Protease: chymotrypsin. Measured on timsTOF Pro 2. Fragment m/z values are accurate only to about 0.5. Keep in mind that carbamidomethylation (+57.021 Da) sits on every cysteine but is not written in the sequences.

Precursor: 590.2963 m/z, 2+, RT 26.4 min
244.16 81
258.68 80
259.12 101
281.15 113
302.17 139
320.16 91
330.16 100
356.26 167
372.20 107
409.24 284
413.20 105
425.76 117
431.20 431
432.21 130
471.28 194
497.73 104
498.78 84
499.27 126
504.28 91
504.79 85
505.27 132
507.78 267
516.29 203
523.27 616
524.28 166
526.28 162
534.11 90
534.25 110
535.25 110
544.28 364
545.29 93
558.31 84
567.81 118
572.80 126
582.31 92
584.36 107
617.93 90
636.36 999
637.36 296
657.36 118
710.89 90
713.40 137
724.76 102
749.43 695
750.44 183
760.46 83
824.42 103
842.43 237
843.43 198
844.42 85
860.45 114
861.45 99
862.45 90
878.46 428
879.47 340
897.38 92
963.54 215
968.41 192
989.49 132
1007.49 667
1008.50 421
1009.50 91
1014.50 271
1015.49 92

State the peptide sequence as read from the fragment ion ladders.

Precursor m/z 590.2963, charge 2+, neutral mass 1178.578 Da.

Stepping through the y ions from the C-terminus, beginning from water plus a proton (19.018):
y2 281.15: +262.13 = tentatively D + F, or D + M(+15.99), or M + M, or V + Y, order unknown
y3 409.24: +128.09 = K/Q
y4 523.27: +114.03 = N
y5 636.36: +113.09 = L/I
y6 749.43: +113.07 = L/I
y7 878.46: +129.03 = E
y8 1007.49: +129.03 = E
Delta (MH+ - last y): 172.10 = tentatively A + T, or D + G, order unknown

Series: b; read from: N-terminus; start: a proton (1.007):
b? 302.17: +301.16 = tentatively D + W, order unknown
b? 431.20: +129.03 = E
b? 544.28: +113.08 = L/I
b? 657.36: +113.08 = L/I
b? 1014.50: +357.14 = residues not identified by this step
The last b ion falls 147.07 short of MH+ minus water, which corresponds to F

Given the precursor mass, the b ion at 1014.50 and the y ion at 281.15 break bonds that are 115.06 apart: D

Sequence with mass gaps: {172.10}EELLN(K/Q)DF. I and L are not distinguished.

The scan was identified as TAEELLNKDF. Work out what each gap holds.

172.10 Da is TA, whose residues add up to 172.085.
Peptide mass: 1178.582 Da (calculated).

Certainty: 99%
Assignments: 281.15: y2 | 302.17: b3 | 409.24: y3 | 413.20: b4-H2O | 431.20: b4 | 432.21: b4 isotope | 504.28: y8++ | 505.27: y4-H2O | 523.27: y4 | 524.28: y4 isotope | 526.28: b5-H2O | 544.28: b5 | 545.29: b5 isotope | 636.36: y5 | 637.36: y5 isotope | 657.36: b6 | 749.43: y6 | 750.44: y6 isotope | 860.45: y7-H2O | 878.46: y7 | 989.49: y8-H2O | 1007.49: y8 | 1008.50: y8 isotope | 1014.50: b9 | 1015.49: b9 isotope